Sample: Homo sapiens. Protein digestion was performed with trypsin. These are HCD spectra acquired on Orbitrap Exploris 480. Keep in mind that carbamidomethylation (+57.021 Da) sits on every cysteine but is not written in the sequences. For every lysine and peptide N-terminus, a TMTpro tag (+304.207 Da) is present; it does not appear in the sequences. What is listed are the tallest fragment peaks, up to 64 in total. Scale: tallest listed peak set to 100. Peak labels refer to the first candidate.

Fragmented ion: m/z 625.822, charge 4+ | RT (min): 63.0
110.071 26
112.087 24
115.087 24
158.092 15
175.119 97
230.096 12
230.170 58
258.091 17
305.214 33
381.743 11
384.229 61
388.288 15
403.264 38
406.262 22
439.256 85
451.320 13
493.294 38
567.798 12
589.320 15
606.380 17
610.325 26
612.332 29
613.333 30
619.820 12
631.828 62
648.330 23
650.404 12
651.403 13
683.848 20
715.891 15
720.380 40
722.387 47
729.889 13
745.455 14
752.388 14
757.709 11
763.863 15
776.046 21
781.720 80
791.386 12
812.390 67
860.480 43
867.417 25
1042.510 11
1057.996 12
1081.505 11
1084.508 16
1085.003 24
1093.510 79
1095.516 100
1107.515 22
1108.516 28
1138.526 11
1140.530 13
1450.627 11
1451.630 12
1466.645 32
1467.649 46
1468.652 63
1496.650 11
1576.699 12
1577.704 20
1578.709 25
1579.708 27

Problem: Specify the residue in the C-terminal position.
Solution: Arginine, symbol R.

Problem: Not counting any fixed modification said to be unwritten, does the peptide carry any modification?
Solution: Modifications to report: none.

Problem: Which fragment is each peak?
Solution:
mz,ion
112.087,immonium R-NH3
158.092,y1-NH3
175.119,y1
305.214,intact tag
381.743,b4(2+)
384.229,y3(2+)
406.262,b1
439.256,b5(2+)
493.294,b2
567.798,b7(2+)
606.380,b3
619.820,y7(2+)
631.828,b9(2+)
648.330,y8(2+)
683.848,y9(2+)
729.889,b11(2+)
745.455,b4-NH3
763.863,y10(2+)
812.390,y11(2+)
860.480,b5-NH3
867.417,b13(2+)
1042.510,y5

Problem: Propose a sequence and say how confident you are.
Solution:
  TSIRDPCAGPVCDCKR (secure, 99%)

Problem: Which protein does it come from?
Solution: Voltage-dependent calcium channel subunit alpha-2/delta-1 (CACNA2D1, P54289), residues 828 to 843.

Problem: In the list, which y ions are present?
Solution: y1, y3, y5, y7, y8, y9, y10 and y11.